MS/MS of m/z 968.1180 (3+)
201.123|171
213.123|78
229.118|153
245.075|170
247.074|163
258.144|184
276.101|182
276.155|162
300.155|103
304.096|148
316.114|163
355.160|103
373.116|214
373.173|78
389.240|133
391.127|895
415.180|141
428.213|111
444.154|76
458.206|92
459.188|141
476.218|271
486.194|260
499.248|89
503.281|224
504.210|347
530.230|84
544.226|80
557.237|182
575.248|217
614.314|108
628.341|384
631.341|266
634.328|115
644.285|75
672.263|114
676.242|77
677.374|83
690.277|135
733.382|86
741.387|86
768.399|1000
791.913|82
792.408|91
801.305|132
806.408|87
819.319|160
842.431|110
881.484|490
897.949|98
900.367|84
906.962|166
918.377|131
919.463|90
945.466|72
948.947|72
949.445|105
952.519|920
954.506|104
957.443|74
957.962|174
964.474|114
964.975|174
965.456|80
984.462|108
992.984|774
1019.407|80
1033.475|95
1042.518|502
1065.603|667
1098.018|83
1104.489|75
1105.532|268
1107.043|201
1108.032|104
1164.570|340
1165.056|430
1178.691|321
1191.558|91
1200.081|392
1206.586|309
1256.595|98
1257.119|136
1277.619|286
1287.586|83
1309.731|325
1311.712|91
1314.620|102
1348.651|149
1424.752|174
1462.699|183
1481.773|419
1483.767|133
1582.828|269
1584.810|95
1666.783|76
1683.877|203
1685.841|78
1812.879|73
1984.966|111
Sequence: SGMDLADEVGDETTGDMLLAIHQNIEK, high, 99%
PTMs: none | Elemental formula: C120H196N32O47S2 | Theoretical neutral mass: 2901.3372 Da | Explained intensity: 72% | Protein match: DNA-protecting protein, ferritin (BATR1942_13110, A0ABN3ZCV6) | Organism: Bacillus atrophaeus | Order not shown by the fragments: S1-M3, E26-K27
Ions assigned: y2+ +EK = 276.155, y3+ +I = 389.240, y4+ +N = 503.281, y5+ +Q = 631.341, y6+ +H = 768.399, y7+ +I = 881.484, y8+ +A = 952.519, y9+ +L = 1065.603, y10+ +L = 1178.691, y11+ +M = 1309.731, y12+ +D = 1424.752, y13+ +G = 1481.773, y13++ = 741.387, y14+ +T = 1582.828, y14++ = 791.913, y15+ +T = 1683.877, y15++ = 842.431, y16++ +E = 906.962, y17++ +D = 964.474, y18+ +G = 1984.966, y18++ = 992.984, y19++ +V = 1042.518, y20++ +E = 1107.043, y21++ +D = 1164.570, y22++ +A = 1200.081, y23++ +L = 1256.595, b3+ +SGM = 276.101, b4+ +D = 391.127, b5+ +L = 504.210, b6+ +A = 575.248, b7+ +D = 690.277, b8+ +E = 819.319, b9+ +V = 918.377, y2-H2O+ = 258.144, y5-NH3+ = 614.314, y16-H2O++ = 897.949, y18-NH3++ = 984.462, y20-H2O++ = 1098.018, y22-NH3++ = 1191.558, b4-H2O+ = 373.116, b5-H2O+ = 486.194, b6-H2O+ = 557.237, b7-H2O+ = 672.263, b8-H2O+ = 801.305, b9-H2O+ = 900.367, a5+ = 476.218, internal DL-CO = 201.123, internal DL = 229.118, internal DE = 245.075, internal MD = 247.074, internal DLA = 300.155, internal GMD = 304.096, internal ADE = 316.114, internal DLAD = 415.180, y14++ 13C = 792.408, y17++ 13C = 964.975
Likely interfering peptide: IGVGFNAATGEWVNMIEK (2+, m/z 968.49): y7+ = 919.463, y9+ = 1105.532, y10+ = 1206.586, y11+ = 1277.619, y12+ = 1348.651, y13+ = 1462.699, y15+ = 1666.783

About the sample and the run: The sample was prepared from Bacillus atrophaeus ATCC 9372. Sample conditions: strain: ATCC 9372; material: spores; extract: SDS-PAGE single band, trypsin digest. Digestion of the proteins employed trypsin. Instrument | Q Exactive HF.